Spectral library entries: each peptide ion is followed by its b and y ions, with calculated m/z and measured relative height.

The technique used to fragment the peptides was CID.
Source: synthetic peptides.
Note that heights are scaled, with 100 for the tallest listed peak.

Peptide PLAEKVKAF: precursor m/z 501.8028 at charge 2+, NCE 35
166.086   11 y1
211.144   28 b2
237.123   9 y2
270.163   1 b5 2+
282.181   11 b3
296.694   4 y5 2+
319.697   1 b6 2+
361.216   9 y6 2+
365.218   11 y3
383.745   17 b7 2+
396.734   18 y7 2+
411.224   13 b4
419.263   77 b8 2+
453.276   29 y8 2+
464.287   16 y4
539.319   11 b5
592.382   12 y5
638.387   16 b6
721.424   14 y6
766.482   19 b7
792.461   100 y7
837.519   7 b8
905.545   12 y8

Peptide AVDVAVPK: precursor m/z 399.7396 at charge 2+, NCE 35
147.113   1 y1
171.113   25 b2
244.166   16 y2
286.140   6 b3
343.234   7 y3
364.221   2 y7 2+
385.208   8 b4
414.271   9 y4
456.245   7 b5
513.340   10 y5
555.314   13 b6
628.366   100 y6
652.366   1 b7

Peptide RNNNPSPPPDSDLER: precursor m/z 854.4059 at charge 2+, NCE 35
304.162   2 y2
385.194   3 b3
390.691   5 b7 2+
416.196   5 y7 2+
417.246   39 y3
439.217   1 b8 2+
499.237   9 b4
513.249   17 y9 2+
532.273   5 y4
545.257   1 b10 2+
556.765   1 y10 2+
596.290   35 b5
605.291   1 y11 2+
619.305   94 y5
646.287   1 b12 2+
662.312   1 y12 2+
683.322   28 b6
702.829   2 b13 2+
734.332   4 y6
767.350   3 b14 2+
776.355   1 y14 2+
780.375   16 b7
831.384   6 y7
877.427   2 b8
928.437   3 y8
1025.490   18 y9
1089.507   100 b10
1112.522   2 y10
1176.539   2 b11
1209.575   13 y11
1291.566   37 b12
1323.618   2 y12
1404.650   2 b13
1437.661   2 y13
1533.693   11 b14
1551.703   5 y14

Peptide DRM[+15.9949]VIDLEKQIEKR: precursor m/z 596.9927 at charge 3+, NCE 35
175.119   12 y1
272.135   3 b2
303.214   52 y2
337.203   6 y5 2+
401.251   30 y6 2+
432.257   15 y3
465.772   6 y7 2+
518.239   12 b4
522.314   91 y8 2+
545.341   33 y4
558.790   100 b9 2+
622.819   12 b10 2+
631.323   18 b5
636.370   6 y10 2+
673.399   52 y5
679.361   9 b11 2+
685.904   6 y11 2+
743.882   24 b12 2+
746.350   48 b6
759.421   6 y12 2+
801.494   18 y6
807.930   30 b13 2+
859.434   12 b7
930.537   6 y7
988.477   27 b8
1116.572   6 b9

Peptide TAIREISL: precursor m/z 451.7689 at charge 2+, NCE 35
132.102   8 y1
173.092   30 b2
219.134   63 y2
286.176   4 b3
332.218   2 y3
342.706   4 b6 2+
365.727   4 y6 2+
386.222   35 b7 2+
401.245   2 y7 2+
442.277   36 b4
461.261   1 y4
571.320   5 b5
617.362   18 y5
684.404   100 b6
730.446   54 y6
771.436   49 b7
801.483   1 y7

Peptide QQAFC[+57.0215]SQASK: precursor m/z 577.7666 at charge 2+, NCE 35
234.145   13 y2
257.124   6 b2
260.640   1 y5 2+
305.182   14 y3
328.162   3 b3
340.655   2 y6 2+
414.189   9 y7 2+
433.241   9 y4
449.708   15 y8 2+
475.230   12 b4
513.737   3 y9 2+
520.273   55 y5
680.303   100 y6
722.293   5 b6
827.372   34 y7
850.351   1 b7
898.409   31 y8
921.388   2 b8
1008.420   8 b9
1026.467   5 y9

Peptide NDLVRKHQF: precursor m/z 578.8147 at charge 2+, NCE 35
230.077   11 b2
294.145   15 y2
343.161   15 b3
407.738   2 y6 2+
431.204   65 y3
432.246   17 b7 2+
442.230   13 b4
464.280   78 y7 2+
496.275   61 b8 2+
521.793   28 y8 2+
559.299   9 y4
598.331   11 b5
715.400   15 y5
726.426   100 b6
814.468   13 y6
863.485   39 b7
927.552   4 y7

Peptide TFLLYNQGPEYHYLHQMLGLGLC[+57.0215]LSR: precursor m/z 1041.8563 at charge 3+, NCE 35
362.207   8 b3
475.292   4 b4
535.266   3 y4
638.355   3 b5
648.350   2 y5
692.863   6 y12 2+
705.371   14 y6
749.405   3 y13 2+
752.398   2 b6
818.455   5 y7
830.937   4 y14 2+
870.425   2 b14 2+
875.477   23 y8
880.456   6 b7
899.466   14 y15 2+
937.478   4 b8
938.954   8 b15 2+
980.998   14 y16 2+
988.561   14 y9
1002.984   11 b16 2+
1068.504   9 b17 2+
1094.046   36 y18 2+
1119.601   10 y10
1122.556   100 y19 2+
1125.046   20 b18 2+
1153.557   8 b19 2+
1186.586   10 y20 2+
1210.099   11 b20 2+
1238.609   3 b21 2+
1243.607   76 y21 2+
1247.660   9 y11
1295.152   2 b22 2+
1325.139   85 y22 2+
1326.636   45 b11
1375.167   2 b23 2+
1381.681   28 y23 2+
1384.719   5 y12
1431.709   2 b24 2+
1438.223   13 y24 2+
1463.695   2 b12
1497.803   2 y13
1660.866   1 y14
1739.843   2 b14

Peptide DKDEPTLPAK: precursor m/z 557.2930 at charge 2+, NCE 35
218.150   3 y2
244.129   13 b2
313.697   2 y6 2+
315.203   49 y3
359.156   21 b3
400.195   2 b7 2+
428.287   9 y4
435.732   4 y8 2+
448.722   2 b8 2+
484.240   2 b9 2+
488.199   21 b4
499.779   76 y9 2+
529.334   13 y5
585.251   2 b5
626.387   84 y6
686.299   3 b6
755.430   41 y7
799.383   37 b7
870.457   100 y8
896.436   3 b8
967.473   13 b9

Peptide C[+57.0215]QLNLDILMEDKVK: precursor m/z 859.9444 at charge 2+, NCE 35
246.181   3 y2
289.096   24 b2
374.276   24 y3
402.181   31 b3
431.739   3 y7 2+
488.281   10 y8 2+
489.303   28 y4
516.224   21 b4
545.794   17 y9 2+
602.336   10 y10 2+
618.346   34 y5
629.308   24 b5
659.358   28 y11 2+
715.900   28 y12 2+
737.357   17 b12 2+
744.334   41 b6
749.386   59 y6
779.929   21 y13 2+
786.892   31 b13 2+
970.503   14 b8
975.554   79 y8
1090.581   100 y9
1101.543   10 b9
1203.665   34 y10
1230.586   10 b10
1317.708   76 y11
1345.613   14 b11
1430.792   52 y12
1473.708   7 b12
1572.776   14 b13